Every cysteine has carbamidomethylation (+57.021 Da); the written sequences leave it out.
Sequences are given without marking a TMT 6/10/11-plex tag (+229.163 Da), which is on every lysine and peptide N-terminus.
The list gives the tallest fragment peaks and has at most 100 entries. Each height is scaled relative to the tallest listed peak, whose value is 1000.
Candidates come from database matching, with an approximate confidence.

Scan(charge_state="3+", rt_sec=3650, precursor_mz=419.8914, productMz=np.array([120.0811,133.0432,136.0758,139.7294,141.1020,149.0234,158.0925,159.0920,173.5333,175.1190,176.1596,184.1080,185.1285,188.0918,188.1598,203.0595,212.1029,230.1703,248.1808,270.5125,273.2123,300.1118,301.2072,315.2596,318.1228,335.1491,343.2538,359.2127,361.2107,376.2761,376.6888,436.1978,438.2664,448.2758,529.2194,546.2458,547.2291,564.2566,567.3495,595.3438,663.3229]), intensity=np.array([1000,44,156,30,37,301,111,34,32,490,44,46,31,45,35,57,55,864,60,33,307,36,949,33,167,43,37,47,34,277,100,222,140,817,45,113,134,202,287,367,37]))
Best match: AFFVQTCR
Conf.: 99%
Other candidates: none close
Elemental formula: C54[13C]4H89N14[15N]O14S | Share of listed intensity explained: 78% | Bonds covered: 7 of 7 | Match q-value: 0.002 | Measured neutral mass: 1256.652 Da | Residues whose order the peaks leave open: none
Identified fragments: 120.0811 -> immonium F; 133.0432 -> immonium C(cam); 158.0925 -> y1-NH3; 175.1190 -> y1; 230.1703 -> intact tag; 273.2123 -> a1; 301.2072 -> b1; 318.1228 -> y2-NH3; 335.1491 -> y2; 436.1978 -> y3; 448.2758 -> b2; 546.2458 -> y4-H2O; 547.2291 -> y4-NH3; 564.2566 -> y4; 567.3495 -> a3; 595.3438 -> b3; 663.3229 -> y5

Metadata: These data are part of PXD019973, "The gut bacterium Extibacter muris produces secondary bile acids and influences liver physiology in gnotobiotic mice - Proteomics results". Organism: Mus musculus. Proteins were cut into peptides with trypsin. Measurements were performed with Q Exactive HF as the instrument.